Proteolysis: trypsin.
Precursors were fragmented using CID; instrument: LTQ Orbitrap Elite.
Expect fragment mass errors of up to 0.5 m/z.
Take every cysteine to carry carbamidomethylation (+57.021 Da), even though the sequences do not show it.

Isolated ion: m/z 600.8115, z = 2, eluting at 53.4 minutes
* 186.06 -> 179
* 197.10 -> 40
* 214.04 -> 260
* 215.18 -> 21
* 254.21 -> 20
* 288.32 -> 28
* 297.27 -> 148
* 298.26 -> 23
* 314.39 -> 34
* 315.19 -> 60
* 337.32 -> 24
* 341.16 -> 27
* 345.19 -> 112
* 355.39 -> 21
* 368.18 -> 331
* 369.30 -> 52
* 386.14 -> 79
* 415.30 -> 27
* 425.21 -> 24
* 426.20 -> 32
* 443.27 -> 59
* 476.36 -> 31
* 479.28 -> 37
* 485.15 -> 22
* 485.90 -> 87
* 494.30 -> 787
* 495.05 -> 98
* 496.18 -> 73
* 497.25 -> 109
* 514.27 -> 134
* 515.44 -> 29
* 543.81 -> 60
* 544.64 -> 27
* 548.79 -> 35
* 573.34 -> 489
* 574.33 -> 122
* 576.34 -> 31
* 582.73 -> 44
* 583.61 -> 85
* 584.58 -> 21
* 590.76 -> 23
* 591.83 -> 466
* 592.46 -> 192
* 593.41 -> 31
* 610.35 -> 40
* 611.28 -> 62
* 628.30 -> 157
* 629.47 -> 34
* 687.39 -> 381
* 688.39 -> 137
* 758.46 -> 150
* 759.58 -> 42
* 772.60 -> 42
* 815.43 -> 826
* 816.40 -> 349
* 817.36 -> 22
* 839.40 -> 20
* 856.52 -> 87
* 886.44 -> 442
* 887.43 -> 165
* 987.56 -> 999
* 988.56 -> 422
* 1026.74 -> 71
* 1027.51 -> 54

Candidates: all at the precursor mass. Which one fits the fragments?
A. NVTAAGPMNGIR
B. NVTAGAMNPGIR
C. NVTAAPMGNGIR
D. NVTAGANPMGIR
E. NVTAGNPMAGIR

Select D (NVTAGANPMGIR).

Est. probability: 99%
Ion assignments: 987.56 is y10+ | 815.43 is y8+ | 494.30 is y10++ | 573.34 is y5+ | 591.83 is prec-H2O++ | 886.44 is y9+ | 988.56 is y10+ M+1 | 687.39 is y6+ | 816.40 is y8+ M+1 | 368.18 is b4-H2O+ | 214.04 is b2+ | 186.06 is a2+ | 887.43 is y9+ M+1 | 628.30 is b7+ | 758.46 is y7+ | 297.27 is b3-H2O+ | 688.39 is y6+ M+1 | 514.27 is b6+ | 574.33 is y5+ M+1 | 345.19 is y3+ | 497.25 is b6-NH3+ | 856.52 is b9+ | 386.14 is b4+ | 611.28 is b7-NH3+ | 543.81 is y11++ | 315.19 is b3+ | 443.27 is b5+ | 759.58 is y7+ M+1 | 610.35 is b7-H2O+ | 197.10 is b2-NH3+ | 629.47 is b7+ M+1 | 426.20 is b5-NH3+ | 476.36 is y4+ | 515.44 is b6+ M+1 | 288.32 is y2+ | 415.30 is a5+ | 425.21 is b5-H2O+ | 839.40 is b9-NH3+